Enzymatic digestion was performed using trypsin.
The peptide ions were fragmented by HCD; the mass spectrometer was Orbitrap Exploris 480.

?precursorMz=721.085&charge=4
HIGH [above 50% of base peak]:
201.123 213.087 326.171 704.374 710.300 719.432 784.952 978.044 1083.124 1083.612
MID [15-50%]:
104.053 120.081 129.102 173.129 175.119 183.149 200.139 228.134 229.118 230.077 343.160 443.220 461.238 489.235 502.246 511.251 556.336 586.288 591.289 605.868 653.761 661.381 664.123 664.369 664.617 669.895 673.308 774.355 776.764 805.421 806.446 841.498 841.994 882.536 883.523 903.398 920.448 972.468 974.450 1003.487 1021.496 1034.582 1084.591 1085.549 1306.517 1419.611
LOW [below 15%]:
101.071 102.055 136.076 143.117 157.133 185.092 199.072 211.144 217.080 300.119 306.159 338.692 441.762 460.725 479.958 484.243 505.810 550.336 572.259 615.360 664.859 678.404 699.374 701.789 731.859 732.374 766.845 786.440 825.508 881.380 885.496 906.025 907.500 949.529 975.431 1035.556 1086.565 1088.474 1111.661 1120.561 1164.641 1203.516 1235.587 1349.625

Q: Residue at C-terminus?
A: R, arginine.

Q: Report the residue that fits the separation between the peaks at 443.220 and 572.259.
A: The separation is 129.039, consistent with glutamate (E) at residue mass 129.043.

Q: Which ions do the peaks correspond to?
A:
y1	175.119
y2	306.159
y3	443.220
y4	572.259
y5	673.308
y6	774.355
y7	903.398
y9	1088.474
y10	1203.516
y11	1306.517
y11++	653.761
y12	1419.611
y12++	710.300
y13++	766.845
y15++	881.380
b5	591.289
b6	704.374
b7	805.421
b8	920.448
b8++	460.725
b9	1021.496
b9++	511.251
b10	1120.561
b11	1235.587
b12	1349.625
b13++	731.859
y12-NH3++	701.789
b9-H2O	1003.487
b9-H2O++	502.246
internal DNI	343.160
imm E	102.055
imm M	104.053
imm F	120.081

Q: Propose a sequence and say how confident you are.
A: TARDFLTDTVDNIICDNAETTEHMR (confidence 99%)